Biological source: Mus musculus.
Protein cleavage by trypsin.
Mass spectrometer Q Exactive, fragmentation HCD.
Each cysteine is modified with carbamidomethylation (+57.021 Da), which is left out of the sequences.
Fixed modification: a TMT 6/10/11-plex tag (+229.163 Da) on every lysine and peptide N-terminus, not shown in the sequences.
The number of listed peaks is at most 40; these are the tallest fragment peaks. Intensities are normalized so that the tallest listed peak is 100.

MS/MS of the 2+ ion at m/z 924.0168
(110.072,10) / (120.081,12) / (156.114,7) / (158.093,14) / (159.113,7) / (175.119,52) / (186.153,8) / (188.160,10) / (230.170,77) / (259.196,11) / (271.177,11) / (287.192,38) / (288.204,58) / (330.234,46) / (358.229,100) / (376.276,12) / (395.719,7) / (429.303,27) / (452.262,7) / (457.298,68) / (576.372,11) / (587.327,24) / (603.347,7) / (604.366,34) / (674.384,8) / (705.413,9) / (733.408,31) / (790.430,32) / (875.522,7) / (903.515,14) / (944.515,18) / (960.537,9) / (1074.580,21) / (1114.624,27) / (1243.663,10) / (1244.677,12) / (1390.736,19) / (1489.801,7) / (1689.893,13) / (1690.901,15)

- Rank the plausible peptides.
  GAVFEGLGNVASVELR
Confidence in the match: secure
Other possibilities: none found

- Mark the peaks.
  358.229 (b2) | 230.170 (tag ion) | 457.298 (b3) | 288.204 (y2) | 175.119 (y1) | 330.234 (a2) | 287.192 (b1) | 604.366 (b4) | 790.430 (b6) | 733.408 (b5) | 1114.624 (y11) | 429.303 (a3) | 1074.580 (b9) | 1390.736 (y13) | 944.515 (y9) | 158.093 (y1-17) | 903.515 (b7) | 120.081 (imm F) | 1244.677 (b11) | 259.196 (a1) | 271.177 (y2-17) | 576.372 (a4) | 1243.663 (y12) | 960.537 (b8) | 705.413 (a5) | 674.384 (y6) | 1489.801 (y14) | 603.347 (y5) | 875.522 (a7)